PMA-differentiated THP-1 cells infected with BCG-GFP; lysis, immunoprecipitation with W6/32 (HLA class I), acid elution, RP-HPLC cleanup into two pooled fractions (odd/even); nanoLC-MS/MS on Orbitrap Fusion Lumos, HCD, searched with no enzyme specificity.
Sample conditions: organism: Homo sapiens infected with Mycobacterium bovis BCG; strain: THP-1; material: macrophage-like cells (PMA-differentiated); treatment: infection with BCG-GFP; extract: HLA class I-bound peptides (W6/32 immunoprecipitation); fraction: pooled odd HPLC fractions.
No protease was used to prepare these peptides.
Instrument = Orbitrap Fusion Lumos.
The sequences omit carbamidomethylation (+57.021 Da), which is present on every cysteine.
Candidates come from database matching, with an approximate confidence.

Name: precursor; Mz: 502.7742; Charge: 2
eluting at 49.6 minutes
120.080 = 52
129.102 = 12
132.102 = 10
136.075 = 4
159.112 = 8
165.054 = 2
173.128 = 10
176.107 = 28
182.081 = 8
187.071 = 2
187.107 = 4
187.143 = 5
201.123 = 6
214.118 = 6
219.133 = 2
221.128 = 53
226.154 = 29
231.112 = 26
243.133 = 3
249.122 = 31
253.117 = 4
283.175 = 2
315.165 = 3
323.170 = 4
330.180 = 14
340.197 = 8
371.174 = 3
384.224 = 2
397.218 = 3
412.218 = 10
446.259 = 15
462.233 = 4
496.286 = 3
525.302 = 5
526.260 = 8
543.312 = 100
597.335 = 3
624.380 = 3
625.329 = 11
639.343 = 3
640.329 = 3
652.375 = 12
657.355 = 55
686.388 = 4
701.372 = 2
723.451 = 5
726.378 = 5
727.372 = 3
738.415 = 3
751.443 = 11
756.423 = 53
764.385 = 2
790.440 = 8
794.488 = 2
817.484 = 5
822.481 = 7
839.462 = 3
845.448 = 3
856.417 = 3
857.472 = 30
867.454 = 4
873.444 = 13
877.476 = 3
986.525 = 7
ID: FTVNPKGEL (99%)
Modified residues: none | Elemental formula: C46H73N11O14 | Matched intensity: 75% | Backbone bonds with an ion: 6 of 8 | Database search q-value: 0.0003 | Precursor neutral mass: 1003.534 Da | Order taken from the database: K6-E8
Peak annotations: 120.080 (imm(F)); 132.102 (y1); 173.128 (internal TV-CO); 187.071 (internal GE); 201.123 (internal TV); 214.118 (internal VN); 221.128 (a2); 226.154 (internal PK); 231.112 (b2-H2O); 243.133 (y2-H2O); 249.122 (b2); 283.175 (internal PKG); 315.165 (internal TVN); 330.180 (b3-H2O); 340.197 (internal NPK); 397.218 (internal NPKG); 412.218 (internal TVNP); 446.259 (y4); 462.233 (b4); 525.302 (y5-H2O); 543.312 (y5); 639.343 (y6-H2O); 640.329 (y6-NH3); 657.355 (y6); 727.372 (b7-NH3); 738.415 (y7-H2O); 756.423 (y7); 839.462 (y8-H2O); 845.448 (a8); 856.417 (b8-NH3); 857.472 (y8); 873.444 (b8)